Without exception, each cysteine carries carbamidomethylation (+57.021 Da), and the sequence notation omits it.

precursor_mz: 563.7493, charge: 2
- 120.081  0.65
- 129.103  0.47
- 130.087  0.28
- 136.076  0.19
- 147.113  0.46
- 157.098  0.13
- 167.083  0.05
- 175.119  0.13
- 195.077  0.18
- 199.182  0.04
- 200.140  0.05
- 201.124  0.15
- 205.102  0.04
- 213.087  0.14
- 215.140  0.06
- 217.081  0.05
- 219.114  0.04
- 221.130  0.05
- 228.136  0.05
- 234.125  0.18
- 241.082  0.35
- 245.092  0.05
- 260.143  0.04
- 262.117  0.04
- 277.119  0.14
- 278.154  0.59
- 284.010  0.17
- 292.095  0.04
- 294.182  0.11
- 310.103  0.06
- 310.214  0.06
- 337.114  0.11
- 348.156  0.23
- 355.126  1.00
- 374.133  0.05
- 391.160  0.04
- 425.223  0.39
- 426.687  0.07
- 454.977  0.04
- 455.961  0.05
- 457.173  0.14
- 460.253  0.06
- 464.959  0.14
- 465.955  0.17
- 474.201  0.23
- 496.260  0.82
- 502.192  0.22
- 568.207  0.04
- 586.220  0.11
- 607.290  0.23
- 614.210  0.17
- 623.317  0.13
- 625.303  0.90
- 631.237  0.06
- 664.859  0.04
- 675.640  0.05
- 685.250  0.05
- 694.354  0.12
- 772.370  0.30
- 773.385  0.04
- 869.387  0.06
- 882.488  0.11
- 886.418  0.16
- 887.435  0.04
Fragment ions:
- 147.113: y1
- 278.154: y2
- 425.223: y3
- 496.260: y4
- 625.303: y5
- 772.370: y6
- 886.418: y7
- 241.082: b2
- 355.126: b3
- 502.192: b4
- 631.237: b5
- 129.103: y1-H2O
- 130.087: y1-NH3
- 260.143: y2-H2O
- 607.290: y5-H2O
- 869.387: y7-NH3
- 337.114: b3-H2O
- 614.210: b5-NH3
- 685.250: b6-NH3
- 213.087: a2
- 474.201: a4
- 219.114: AF internal
- 234.125: NF-CO internal
- 262.117: NF internal
- 277.119: FE internal
- 348.156: FEA internal
- 391.160: ENF internal
- 120.081: immonium F
Best hit: [-17.0265]-QENFEAFMK (prob. 99%)
Modifications: cyclisation to pyroglutamate on the N-terminus; Chemical formula: C51H71N11O16S; Calculated monoisotopic mass: 1125.4801 Da; Precursor error: +3.5 ppm; Cleavages seen: 7 of 8; Protein: Fatty acid-binding protein, liver (FABP1, P07148); Protein positions: 12-20; Species: Homo sapiens; Precursor neutral mass: 1125.484 Da; Residues the ladder does not order: Q1-E2

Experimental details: Organism(s): Homo sapiens. Ions fragmented via HCD.